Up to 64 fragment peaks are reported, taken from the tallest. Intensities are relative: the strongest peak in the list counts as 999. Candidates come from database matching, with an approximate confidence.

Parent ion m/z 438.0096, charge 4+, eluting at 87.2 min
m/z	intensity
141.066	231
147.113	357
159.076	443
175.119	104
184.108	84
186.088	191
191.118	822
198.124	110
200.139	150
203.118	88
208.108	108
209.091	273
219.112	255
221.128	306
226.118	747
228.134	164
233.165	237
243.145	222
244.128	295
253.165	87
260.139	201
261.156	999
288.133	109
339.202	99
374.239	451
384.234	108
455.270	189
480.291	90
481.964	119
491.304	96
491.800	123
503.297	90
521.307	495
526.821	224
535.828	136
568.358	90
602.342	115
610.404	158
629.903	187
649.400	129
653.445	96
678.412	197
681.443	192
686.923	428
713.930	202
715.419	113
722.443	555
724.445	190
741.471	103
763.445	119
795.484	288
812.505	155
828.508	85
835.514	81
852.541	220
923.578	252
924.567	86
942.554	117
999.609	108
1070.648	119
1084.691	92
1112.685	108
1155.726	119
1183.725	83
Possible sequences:
#1 GTFANIRLLNKFLNK, 0.99
Mods: none
Chemical formula: C81H133N23O20
Error: -0.2 ppm
Protein match: Cytoplasmic aconitate hydratase (ACO1, A0A9L0STE1)
Location: 839-853
Organism: Equus caballus
Neutral mass: 1748.009 Da
Stretches of unproven order: G1-T2, I6-L9
Ion assignments:
m/z 141.066: b2-H2O
m/z 147.113: y1
m/z 159.076: b2
m/z 243.145: y2-H2O
m/z 244.128: y2-NH3
m/z 261.156: y2
m/z 288.133: b3-H2O
m/z 374.239: y3
m/z 384.234: int NIR
m/z 455.270: int ANIR
m/z 481.964: y12+++
m/z 503.297: y4-H2O
m/z 521.307: y4
m/z 629.903: y10++
m/z 649.400: y5
m/z 678.412: y11-NH3++
m/z 686.923: y11++
m/z 713.930: y12-NH3++
m/z 722.443: y12++
m/z 763.445: y6

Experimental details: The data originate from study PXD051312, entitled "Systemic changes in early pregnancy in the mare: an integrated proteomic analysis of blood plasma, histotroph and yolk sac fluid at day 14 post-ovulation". Sample source (organism): Equus caballus. Proteins were digested with trypsin. These are HCD spectra.